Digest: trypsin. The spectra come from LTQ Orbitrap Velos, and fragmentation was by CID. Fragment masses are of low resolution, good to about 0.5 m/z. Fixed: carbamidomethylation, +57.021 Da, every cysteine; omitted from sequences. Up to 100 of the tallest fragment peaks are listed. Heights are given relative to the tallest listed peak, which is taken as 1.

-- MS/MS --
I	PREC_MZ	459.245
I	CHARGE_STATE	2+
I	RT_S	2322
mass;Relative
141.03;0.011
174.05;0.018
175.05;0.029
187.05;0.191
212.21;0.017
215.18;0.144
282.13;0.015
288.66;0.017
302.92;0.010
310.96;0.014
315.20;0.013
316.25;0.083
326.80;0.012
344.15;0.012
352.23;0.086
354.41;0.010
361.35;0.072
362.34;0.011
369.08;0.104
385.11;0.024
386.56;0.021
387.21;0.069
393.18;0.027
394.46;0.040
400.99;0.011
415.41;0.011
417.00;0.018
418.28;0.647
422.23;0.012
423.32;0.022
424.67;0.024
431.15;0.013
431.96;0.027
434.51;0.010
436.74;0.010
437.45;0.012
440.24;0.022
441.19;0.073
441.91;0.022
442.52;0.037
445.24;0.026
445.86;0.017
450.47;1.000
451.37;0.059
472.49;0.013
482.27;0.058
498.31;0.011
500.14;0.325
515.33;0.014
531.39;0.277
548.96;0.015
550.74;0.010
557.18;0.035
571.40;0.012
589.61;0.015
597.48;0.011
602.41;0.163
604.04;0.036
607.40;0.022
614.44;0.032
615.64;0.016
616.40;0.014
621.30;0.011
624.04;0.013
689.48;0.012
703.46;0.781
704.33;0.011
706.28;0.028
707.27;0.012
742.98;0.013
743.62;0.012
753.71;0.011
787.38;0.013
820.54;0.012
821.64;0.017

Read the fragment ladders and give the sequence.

The precursor has m/z 459.245 and charge 2+, which gives a neutral mass of 916.475 Da.

For the y series, read from the C-terminus and start from water plus a proton (19.018):
y1 175.05: +156.03 = R
y2 361.35: +186.30 = W
y3 418.28: +56.93 = G
y4 531.39: +113.11 = L/I
y5 602.41: +71.02 = A
y6 703.46: +101.05 = T
From the final y ion to the whole peptide (MH+): 214.02 = possibly D + V, or L/I + T

b-ion ladder, read starting at the N-terminus, from a single proton (1.007):
b2 215.18: +214.17 = possibly D + V, or L/I + T
b3 316.25: +101.07 = T
b4 387.21: +70.96 = A
b5 500.14: +112.93 = L/I
The last b ion falls 399.33 short of MH+ minus water, which corresponds to a gap of unknown composition

Putting the steps together: [214.17 Da]TALGWR. This is not a full sequence. L = Leu or Ile.

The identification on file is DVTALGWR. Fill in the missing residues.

The gap of 214.17 is DV, calculated 214.095.
Whole peptide: calculated 916.477 Da, measured 916.475.

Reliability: 0.99
Labelled peaks:
| m/z | ion |
|---|---|
| 175.05 | y1 +R |
| 361.35 | y2 +W |
| 418.28 | y3 +G |
| 531.39 | y4 +L |
| 602.41 | y5 +A |
| 703.46 | y6 +T |
| 352.23 | y6(2+) |
| 215.18 | b2 +DV |
| 316.25 | b3 +T |
| 387.21 | b4 +A |
| 500.14 | b5 +L |
| 482.27 | b5-H2O |
| 187.05 | a2 |
| 450.47 | p-H2O(2+) |
| 362.34 | y2 13C |
| 704.33 | y6 13C |